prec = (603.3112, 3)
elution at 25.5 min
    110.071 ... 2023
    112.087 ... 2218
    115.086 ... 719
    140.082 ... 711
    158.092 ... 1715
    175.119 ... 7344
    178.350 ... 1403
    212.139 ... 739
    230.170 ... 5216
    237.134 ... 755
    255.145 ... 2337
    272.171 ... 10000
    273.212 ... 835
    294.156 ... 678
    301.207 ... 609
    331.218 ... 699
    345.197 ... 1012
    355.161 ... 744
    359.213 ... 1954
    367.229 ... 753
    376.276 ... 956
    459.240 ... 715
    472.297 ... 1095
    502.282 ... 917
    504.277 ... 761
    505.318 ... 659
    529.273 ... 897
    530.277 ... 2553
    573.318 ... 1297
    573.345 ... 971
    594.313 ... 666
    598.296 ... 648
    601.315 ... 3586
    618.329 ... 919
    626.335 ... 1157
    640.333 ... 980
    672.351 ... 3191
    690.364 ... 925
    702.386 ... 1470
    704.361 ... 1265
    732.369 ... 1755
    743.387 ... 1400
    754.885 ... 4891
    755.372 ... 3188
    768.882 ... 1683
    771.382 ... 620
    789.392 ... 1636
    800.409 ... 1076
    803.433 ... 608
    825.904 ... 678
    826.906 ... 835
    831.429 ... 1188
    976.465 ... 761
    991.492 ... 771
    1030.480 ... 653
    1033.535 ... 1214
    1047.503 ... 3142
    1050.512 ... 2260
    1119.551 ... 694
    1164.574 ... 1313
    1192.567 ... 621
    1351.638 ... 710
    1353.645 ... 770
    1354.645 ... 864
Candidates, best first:
1) (+229.16)-DGGAAAAGPRPEQEPR (secure, 99%)
Mods: a TMT 6/10/11-plex tag on the N-terminus
Formula: C72[13C]4H123N24[15N]O26
Calculated mass: 1806.9176 Da
Mass error: -3.2 ppm
Matched intensity: 56%
Bonds covered: 12 of 15
Protein match: E3 ubiquitin-protein ligase RNF169 (RNF169, Q8NCN4)
Organism: Homo sapiens
Neutral mass: 1806.912 Da
Residues the ladder does not order: P9-R10, P11-E12
Matched peaks:
    110.071 ... 2023 = ?
    112.087 ... 2218 = imm. R-17
    115.086 ... 719 = ?
    140.082 ... 711 = ?
    158.092 ... 1715 = y1-17
    175.119 ... 7344 = y1
    178.350 ... 1403 = ?
    212.139 ... 739 = ?
    230.170 ... 5216 = intact tag
    237.134 ... 755 = ?
    255.145 ... 2337 = y2-17
    272.171 ... 10000 = y2
    273.212 ... 835 = ?
    294.156 ... 678 = ?
    301.207 ... 609 = ?
    331.218 ... 699 = ?
    345.197 ... 1012 = b1
    355.161 ... 744 = internal PEQ
    359.213 ... 1954 = ?
    367.229 ... 753 = ?
    376.276 ... 956 = ?
    459.240 ... 715 = b3
    472.297 ... 1095 = ?
    502.282 ... 917 = a4
    504.277 ... 761 = ?
    505.318 ... 659 = ?
    529.273 ... 897 = y4
    530.277 ... 2553 = b4
    573.318 ... 1297 = a5
    573.345 ... 971 = ?
    594.313 ... 666 = ?
    598.296 ... 648 = ?
    601.315 ... 3586 = b5
    618.329 ... 919 = ?
    626.335 ... 1157 = ?
    640.333 ... 980 = b12^2
    672.351 ... 3191 = b6
    690.364 ... 925 = ?
    702.386 ... 1470 = ?
    704.361 ... 1265 = b13^2
    732.369 ... 1755 = y15^2
    743.387 ... 1400 = b7
    754.885 ... 4891 = ?
    755.372 ... 3188 = y6
    768.882 ... 1683 = b14^2
    771.382 ... 620 = ?
    789.392 ... 1636 = ?
    800.409 ... 1076 = b8
    803.433 ... 608 = ?
    825.904 ... 678 = ?
    826.906 ... 835 = ?
    831.429 ... 1188 = ?
    976.465 ... 761 = ?
    991.492 ... 771 = y8-17
    1030.480 ... 653 = ?
    1033.535 ... 1214 = ?
    1047.503 ... 3142 = ?
    1050.512 ... 2260 = ?
    1119.551 ... 694 = y10-17
    1164.574 ... 1313 = ?
    1192.567 ... 621 = ?
    1351.638 ... 710 = ?
    1353.645 ... 770 = ?
    1354.645 ... 864 = ?

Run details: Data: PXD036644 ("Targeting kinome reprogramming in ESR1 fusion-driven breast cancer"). Organisms in this study: Homo sapiens and Mus musculus. The sample: material: patient-derived xenograft tumor; clinical group: ER-positive breast cancer; fraction: 05. Digestion: trypsin. Fragment spectra were generated by HCD and measured on LTQ Orbitrap.